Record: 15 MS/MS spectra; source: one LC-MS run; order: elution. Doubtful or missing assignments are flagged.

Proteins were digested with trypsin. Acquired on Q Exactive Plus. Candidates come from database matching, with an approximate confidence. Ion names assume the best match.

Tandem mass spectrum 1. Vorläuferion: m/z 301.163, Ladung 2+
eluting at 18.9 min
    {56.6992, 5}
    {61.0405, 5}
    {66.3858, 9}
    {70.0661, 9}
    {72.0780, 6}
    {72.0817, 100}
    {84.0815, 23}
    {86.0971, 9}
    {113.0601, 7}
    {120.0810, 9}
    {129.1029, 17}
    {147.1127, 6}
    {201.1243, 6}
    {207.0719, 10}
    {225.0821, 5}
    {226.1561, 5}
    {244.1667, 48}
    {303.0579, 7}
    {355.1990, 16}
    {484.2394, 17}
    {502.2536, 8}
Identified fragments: no assignments
First choice: not identified

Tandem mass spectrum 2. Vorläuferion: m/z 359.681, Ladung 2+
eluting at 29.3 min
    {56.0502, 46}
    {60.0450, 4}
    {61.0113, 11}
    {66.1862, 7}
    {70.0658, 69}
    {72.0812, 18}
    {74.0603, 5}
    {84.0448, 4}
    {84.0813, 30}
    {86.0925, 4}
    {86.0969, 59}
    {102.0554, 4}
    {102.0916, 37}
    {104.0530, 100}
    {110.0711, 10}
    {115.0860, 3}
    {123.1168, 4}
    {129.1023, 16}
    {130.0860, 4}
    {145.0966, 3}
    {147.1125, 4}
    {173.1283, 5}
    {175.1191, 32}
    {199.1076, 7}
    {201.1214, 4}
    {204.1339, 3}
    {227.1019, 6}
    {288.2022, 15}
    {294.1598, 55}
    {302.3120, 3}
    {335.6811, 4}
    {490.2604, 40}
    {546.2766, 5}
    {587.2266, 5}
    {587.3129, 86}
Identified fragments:
y1 +K: 147.1125
y2 +G: 204.1339
y5 +QGT: 490.2604
y6 +P: 587.3129
y6++: 294.1598
y1-H2O: 129.1023
y1-NH3: 130.0860
immonium P: 70.0658
immonium T: 74.0603
immonium Q-NH3: 84.0448
immonium K-NH3: 84.0813
immonium M: 104.0530
First choice: MPQGTGK (confidence 60%)

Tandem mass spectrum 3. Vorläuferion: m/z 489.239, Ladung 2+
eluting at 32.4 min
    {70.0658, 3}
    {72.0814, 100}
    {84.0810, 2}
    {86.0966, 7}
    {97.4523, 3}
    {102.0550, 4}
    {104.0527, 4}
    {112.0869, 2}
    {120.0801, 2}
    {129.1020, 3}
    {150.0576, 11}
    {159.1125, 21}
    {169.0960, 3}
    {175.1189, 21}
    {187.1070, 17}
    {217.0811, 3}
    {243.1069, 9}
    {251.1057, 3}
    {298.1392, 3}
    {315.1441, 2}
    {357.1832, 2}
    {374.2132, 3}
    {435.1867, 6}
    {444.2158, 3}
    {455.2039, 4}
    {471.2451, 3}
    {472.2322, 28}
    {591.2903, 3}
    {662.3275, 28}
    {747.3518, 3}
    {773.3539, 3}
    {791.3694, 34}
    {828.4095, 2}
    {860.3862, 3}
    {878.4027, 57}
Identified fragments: no assignments
First choice: not identified

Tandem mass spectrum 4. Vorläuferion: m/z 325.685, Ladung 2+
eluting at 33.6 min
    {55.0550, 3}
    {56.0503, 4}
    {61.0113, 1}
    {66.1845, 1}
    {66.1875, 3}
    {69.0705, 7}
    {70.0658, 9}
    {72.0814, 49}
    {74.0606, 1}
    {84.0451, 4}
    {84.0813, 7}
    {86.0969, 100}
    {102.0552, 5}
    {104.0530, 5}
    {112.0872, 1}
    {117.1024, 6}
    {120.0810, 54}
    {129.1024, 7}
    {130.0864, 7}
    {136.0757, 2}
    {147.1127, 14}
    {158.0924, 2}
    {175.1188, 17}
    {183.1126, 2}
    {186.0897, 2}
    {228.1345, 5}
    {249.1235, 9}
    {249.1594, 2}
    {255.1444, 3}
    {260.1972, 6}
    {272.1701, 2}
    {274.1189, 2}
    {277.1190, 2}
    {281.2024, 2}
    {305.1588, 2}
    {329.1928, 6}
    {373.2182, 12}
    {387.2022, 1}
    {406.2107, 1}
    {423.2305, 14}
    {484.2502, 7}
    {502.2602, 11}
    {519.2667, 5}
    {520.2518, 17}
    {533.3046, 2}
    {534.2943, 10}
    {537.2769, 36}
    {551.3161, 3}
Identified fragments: no assignments
First choice: unassigned

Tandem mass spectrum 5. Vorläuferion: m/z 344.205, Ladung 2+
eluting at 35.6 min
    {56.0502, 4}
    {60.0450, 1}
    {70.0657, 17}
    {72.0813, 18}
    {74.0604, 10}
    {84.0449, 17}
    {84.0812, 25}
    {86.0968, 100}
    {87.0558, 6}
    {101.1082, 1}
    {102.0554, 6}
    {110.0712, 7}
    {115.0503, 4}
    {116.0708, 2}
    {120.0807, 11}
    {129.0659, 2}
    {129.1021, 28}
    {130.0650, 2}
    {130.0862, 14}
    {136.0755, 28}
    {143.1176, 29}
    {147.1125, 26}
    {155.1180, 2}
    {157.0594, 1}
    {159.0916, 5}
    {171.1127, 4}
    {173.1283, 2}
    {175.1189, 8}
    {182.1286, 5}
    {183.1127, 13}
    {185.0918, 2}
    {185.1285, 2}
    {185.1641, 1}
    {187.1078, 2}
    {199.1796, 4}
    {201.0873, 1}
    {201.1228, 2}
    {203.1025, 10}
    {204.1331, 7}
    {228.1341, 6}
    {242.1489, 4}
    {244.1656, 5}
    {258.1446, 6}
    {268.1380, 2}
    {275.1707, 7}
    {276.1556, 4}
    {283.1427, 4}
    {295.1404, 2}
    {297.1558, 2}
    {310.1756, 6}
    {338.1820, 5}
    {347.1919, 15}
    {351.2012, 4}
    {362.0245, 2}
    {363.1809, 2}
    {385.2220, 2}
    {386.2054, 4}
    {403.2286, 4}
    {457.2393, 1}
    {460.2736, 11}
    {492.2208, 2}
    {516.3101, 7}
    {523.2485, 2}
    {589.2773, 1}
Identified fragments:
y1 +K: 147.1125
y2 +E: 276.1556
y3 +A: 347.1919
y4 +I: 460.2736
b2 +GG: 115.0503
b3 +L: 228.1341
y1-H2O: 129.1021
y1-NH3: 130.0862
y2-H2O: 258.1446
a2: 87.0558
immonium E-H2O: 84.0449
immonium K-NH3: 84.0812
immonium L/I: 86.0968
immonium K: 101.1082
immonium E: 102.0554
First choice: GGLIAEK (confidence 70%)

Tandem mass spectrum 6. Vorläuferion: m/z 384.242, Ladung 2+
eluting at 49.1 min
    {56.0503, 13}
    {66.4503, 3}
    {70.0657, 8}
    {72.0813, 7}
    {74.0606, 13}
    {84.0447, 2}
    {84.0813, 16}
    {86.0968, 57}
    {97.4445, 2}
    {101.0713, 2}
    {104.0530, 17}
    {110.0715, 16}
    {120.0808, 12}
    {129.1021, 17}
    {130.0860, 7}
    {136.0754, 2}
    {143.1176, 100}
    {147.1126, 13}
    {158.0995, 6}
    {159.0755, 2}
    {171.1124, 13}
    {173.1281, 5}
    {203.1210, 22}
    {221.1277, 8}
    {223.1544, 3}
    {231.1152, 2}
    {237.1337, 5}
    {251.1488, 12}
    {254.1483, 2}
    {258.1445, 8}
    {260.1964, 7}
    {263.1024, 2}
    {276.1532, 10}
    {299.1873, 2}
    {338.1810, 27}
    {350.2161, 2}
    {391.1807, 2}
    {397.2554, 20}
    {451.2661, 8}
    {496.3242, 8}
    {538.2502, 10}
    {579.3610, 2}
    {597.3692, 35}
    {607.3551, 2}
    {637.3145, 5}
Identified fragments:
y1 +K: 147.1126
y2 +L: 260.1964
y3 +H: 397.2554
y4 +V: 496.3242
y5 +T: 597.3692
y5++: 299.1873
b2 +GL: 171.1124
y1-H2O: 129.1021
y1-NH3: 130.0860
y5-H2O: 579.3610
b3-H2O: 254.1483
a2: 143.1176
internal-HL-CO: 223.1544
internal-VH: 237.1337
internal-HL: 251.1488
internal-TVH: 338.1810
internal-VHL: 350.2161
internal-LTVH: 451.2661
immonium V: 72.0813
immonium T: 74.0606
immonium K-NH3: 84.0813
immonium L/I: 86.0968
immonium H: 110.0715
First choice: GLTVHLK (confidence 85%)

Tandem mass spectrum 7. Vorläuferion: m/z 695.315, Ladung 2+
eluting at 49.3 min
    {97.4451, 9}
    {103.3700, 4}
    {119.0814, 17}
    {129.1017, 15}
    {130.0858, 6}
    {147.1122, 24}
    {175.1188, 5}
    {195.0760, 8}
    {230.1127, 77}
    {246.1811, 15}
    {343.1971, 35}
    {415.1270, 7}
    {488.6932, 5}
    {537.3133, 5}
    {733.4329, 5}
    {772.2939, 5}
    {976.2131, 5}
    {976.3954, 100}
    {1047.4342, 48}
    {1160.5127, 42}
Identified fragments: no assignments
First choice: unassigned

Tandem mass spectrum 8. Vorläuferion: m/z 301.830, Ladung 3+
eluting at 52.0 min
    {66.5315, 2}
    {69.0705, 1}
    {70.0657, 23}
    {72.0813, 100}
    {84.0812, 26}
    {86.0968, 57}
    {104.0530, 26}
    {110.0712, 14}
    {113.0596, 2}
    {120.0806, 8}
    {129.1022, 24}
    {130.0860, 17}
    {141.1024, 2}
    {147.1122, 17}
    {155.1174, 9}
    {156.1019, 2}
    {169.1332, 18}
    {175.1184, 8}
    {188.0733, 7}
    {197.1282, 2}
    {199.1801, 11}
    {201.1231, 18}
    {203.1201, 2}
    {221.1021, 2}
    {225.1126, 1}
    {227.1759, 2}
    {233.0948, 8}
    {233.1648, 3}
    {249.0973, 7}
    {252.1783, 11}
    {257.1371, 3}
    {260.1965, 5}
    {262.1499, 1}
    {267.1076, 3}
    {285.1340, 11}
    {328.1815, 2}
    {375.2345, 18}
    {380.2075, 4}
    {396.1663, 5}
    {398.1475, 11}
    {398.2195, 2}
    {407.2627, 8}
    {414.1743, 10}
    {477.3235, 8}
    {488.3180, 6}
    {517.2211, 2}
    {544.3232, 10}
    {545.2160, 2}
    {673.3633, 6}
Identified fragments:
y1 +K: 147.1122
y2 +I: 260.1965
y3 +F: 407.2627
y4 +H: 544.3232
y5 +E: 673.3633
y1-H2O: 129.1022
y1-NH3: 130.0860
y5-H2O++: 328.1815
a2: 203.1201
internal-EH-H2O: 249.0973
internal-HF-CO: 257.1371
internal-EH: 267.1076
internal-HF: 285.1340
internal-EHF-H2O: 396.1663
internal-MEH: 398.1475
internal-HFI: 398.2195
internal-EHF: 414.1743
internal-MEHF: 545.2160
immonium V: 72.0813
immonium K-NH3: 84.0812
immonium L/I: 86.0968
immonium M: 104.0530
immonium H: 110.0712
immonium F: 120.0806
First choice: VMEHFIK (confidence 95%)

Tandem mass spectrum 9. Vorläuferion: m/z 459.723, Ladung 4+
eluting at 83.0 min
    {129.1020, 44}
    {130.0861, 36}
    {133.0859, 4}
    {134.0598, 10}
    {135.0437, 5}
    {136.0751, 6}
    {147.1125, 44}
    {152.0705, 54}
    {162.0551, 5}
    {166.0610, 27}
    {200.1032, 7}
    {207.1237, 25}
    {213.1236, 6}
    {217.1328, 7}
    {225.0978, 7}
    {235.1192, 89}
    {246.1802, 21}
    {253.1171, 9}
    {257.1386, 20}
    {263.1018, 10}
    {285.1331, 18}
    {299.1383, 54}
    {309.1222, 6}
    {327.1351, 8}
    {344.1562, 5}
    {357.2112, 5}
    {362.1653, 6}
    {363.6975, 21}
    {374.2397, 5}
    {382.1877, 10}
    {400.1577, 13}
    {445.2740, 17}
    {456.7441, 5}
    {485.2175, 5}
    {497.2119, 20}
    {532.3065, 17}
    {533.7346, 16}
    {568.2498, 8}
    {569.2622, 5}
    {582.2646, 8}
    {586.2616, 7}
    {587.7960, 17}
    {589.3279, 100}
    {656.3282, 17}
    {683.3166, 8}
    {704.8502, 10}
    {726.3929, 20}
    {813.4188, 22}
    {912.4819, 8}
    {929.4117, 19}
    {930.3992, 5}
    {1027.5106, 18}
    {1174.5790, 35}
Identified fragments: no assignments
First choice: unassigned

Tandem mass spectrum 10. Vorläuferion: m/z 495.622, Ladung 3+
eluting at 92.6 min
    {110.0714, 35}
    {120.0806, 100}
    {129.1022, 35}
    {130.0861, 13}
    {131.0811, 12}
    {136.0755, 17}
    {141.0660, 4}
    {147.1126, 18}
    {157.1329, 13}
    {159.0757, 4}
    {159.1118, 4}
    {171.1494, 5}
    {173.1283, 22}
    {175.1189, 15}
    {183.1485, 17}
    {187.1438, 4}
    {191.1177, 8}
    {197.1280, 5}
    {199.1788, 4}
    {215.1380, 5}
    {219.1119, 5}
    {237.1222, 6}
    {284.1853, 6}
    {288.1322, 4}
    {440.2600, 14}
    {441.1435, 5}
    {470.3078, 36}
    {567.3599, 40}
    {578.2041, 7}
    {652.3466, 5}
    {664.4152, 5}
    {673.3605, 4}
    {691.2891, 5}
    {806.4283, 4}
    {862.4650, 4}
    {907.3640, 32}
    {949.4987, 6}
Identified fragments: no assignments
First choice: no reliable match

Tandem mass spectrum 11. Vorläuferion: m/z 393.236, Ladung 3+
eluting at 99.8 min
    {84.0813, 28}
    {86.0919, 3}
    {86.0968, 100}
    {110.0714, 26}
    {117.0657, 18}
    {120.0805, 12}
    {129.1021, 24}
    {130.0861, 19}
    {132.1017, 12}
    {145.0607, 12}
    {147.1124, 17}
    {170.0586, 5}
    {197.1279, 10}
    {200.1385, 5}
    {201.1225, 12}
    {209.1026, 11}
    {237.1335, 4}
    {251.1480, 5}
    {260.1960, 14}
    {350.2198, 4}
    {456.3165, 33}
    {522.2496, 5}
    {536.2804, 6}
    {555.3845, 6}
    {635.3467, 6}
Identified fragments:
y1 +K: 147.1124
y2 +I: 260.1960
y4 +PV: 456.3165
y5 +V: 555.3845
b2 +SG: 145.0607
y1-H2O: 129.1021
y1-NH3: 130.0861
a2: 117.0657
internal-VP: 197.1279
internal-HV: 237.1335
internal-LH: 251.1480
internal-LHV: 350.2198
immonium K-NH3: 84.0813
immonium L/I: 86.0968
immonium H: 110.0714
First choice: SGDLLHVPVIK (confidence 90%)

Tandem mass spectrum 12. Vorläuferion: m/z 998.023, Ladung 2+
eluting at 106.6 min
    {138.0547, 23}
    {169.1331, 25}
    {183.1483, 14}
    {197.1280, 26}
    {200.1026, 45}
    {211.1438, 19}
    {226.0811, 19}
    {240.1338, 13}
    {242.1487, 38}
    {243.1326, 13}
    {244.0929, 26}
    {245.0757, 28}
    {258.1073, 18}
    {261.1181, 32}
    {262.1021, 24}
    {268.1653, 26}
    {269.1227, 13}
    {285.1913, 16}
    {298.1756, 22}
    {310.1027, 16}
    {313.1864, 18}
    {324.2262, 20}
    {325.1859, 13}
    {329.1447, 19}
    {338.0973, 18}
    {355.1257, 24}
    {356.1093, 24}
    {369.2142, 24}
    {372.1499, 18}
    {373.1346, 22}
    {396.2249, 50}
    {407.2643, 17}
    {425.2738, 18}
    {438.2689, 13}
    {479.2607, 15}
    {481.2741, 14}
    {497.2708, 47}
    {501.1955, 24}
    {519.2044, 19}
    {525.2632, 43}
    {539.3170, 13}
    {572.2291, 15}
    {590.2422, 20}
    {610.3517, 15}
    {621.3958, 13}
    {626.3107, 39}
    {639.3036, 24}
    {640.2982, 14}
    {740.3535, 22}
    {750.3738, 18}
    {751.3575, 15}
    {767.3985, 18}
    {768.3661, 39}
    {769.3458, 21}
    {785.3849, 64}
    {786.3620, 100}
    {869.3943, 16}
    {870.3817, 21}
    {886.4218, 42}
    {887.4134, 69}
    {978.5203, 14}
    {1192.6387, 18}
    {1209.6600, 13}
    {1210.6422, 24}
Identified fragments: no assignments
First choice: no peptide assigned

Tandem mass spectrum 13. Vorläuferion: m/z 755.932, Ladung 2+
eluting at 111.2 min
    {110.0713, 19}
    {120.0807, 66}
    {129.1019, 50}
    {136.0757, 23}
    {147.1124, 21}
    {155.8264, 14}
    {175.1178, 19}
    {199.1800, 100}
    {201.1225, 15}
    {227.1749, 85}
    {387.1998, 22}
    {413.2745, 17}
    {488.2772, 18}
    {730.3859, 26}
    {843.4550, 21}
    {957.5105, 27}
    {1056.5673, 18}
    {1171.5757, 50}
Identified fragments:
y1 +K: 147.1124
y4 +VQN: 488.2772
y6 +NQ: 730.3859
y7 +L: 843.4550
y8 +N: 957.5105
y9 +V: 1056.5673
b2 +LI: 227.1749
y1-H2O: 129.1019
a2: 199.1800
First choice: LIIDVNLNQVQNK (confidence 99%)

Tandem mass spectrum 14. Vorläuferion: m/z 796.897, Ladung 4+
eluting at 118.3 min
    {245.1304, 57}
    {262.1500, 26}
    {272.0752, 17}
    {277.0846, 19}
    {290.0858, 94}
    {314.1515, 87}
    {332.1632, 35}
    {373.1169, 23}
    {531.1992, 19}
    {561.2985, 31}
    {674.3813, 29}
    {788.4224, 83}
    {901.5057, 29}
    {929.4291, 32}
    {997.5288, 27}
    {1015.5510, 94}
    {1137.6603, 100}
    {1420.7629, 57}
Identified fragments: no assignments
First choice: unidentified

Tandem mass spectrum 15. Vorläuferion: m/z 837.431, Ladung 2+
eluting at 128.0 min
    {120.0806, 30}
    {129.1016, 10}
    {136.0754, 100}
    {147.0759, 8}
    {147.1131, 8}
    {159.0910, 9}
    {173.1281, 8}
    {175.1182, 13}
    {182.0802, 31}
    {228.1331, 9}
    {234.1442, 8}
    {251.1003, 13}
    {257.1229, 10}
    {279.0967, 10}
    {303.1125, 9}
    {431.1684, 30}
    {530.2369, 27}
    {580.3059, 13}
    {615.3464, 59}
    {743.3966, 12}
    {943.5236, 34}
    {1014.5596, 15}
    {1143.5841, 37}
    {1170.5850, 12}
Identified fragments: no assignments
First choice: no reliable match